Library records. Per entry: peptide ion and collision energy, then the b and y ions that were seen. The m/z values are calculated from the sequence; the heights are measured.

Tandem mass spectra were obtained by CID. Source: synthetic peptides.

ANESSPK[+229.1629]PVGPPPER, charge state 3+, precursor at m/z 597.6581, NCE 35
175.119 3 y1
186.087 2 b2
298.164 8 y5++
304.162 2 y2
315.130 7 b3
326.674 2 y6++
376.208 2 y7++
401.214 3 y3
402.162 6 b4
424.735 39 y8++
472.256 31 b7++
489.194 7 b5
498.267 5 y4
520.782 3 b8++
570.317 39 b9++
586.247 27 b6
603.364 1 y9++
647.354 1 b11++
652.341 100 y6
695.880 15 b12++
738.922 35 y12++
744.406 6 b13++
751.410 3 y7
803.444 20 y13++
808.928 16 b14++
848.462 43 y8
860.465 1 y14++
943.505 13 b7
1196.647 2 b10

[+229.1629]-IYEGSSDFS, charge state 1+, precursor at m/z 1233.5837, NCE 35
506.318 8 b2
635.360 18 b3
692.382 7 b4
779.414 9 b5
866.446 6 b6
891.337 3 y8
981.473 100 b7
1128.541 45 b8

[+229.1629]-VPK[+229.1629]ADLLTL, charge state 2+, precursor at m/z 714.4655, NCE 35
329.239 17 b1
427.797 2 b4++
485.310 100 b5++
541.852 23 b6++
550.350 1 y8++
598.394 56 b7++
648.918 30 b8++
969.613 2 b5
1082.697 2 b6
1099.692 39 y8
1195.781 2 b7

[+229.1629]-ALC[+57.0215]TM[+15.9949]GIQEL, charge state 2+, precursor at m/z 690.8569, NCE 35
261.145 2 y2
301.207 6 b1
389.203 11 y3
414.291 6 b2
502.287 6 y4
559.309 100 y5
574.322 9 b3
675.370 13 b4
706.344 4 y6
807.392 2 y7
822.405 9 b5
879.427 4 b6
967.422 2 y8
992.511 38 b7
1080.506 4 y9
1120.569 17 b8